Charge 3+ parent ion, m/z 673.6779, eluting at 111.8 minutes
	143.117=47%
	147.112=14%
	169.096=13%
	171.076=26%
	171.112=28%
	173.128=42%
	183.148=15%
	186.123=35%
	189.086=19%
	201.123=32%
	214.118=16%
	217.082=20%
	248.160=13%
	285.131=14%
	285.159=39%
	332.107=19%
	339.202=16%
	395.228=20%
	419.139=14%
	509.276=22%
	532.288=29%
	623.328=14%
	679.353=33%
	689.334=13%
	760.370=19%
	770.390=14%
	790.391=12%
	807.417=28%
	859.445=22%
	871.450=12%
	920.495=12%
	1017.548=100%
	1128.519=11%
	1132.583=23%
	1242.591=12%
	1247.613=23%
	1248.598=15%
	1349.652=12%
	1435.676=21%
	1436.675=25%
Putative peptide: GLNVSLSTDDPLQFHFTK
Certainty: almost certain
Modified residues: none
Monoisotopic mass: 2018.0109 Da
Precursor mass error: +0.5 ppm
Cleavages seen: 13 of 17
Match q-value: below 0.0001
Source protein: AMP deaminase 2 (MEDL_34808, A0A8S3SWV5)
Order not shown by the fragments: G1-L2, V4-L6, S7-T8
Peaks accounted for: y1 (147.112), y2 (248.160), y3 (395.228), y4 (532.288), y5 (679.353), y6 (807.417), y7 (920.495), y8 (1017.548), y8++ (509.276), y9 (1132.583), y10 (1247.613), y12 (1435.676), b2 (171.112), b3 (285.159), y6-NH3 (790.391), a2 (143.117), int(ST-H2O) (171.076), int(SL-CO) (173.128), int(NV-CO) (186.123), int(ST) (189.086), int(SL) (201.123), int(NV) (214.118), int(TD) (217.082), int(FH) (285.131), int(TDD) (332.107), int(PLQ) (339.202), int(STDD) (419.139), int(PLQFH) (623.328), y12 13C (1436.675)

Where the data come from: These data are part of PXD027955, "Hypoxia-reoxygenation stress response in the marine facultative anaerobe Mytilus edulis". The sample derives from Mytilus edulis. Sample conditions: material: digestive gland mitochondria; extract: phosphoprotein enrichment; treatment: hypoxia-reoxygenation (10 min anoxia, 15 min reoxygenation). Protease used: trypsin. For these measurements the instrument was Q Exactive.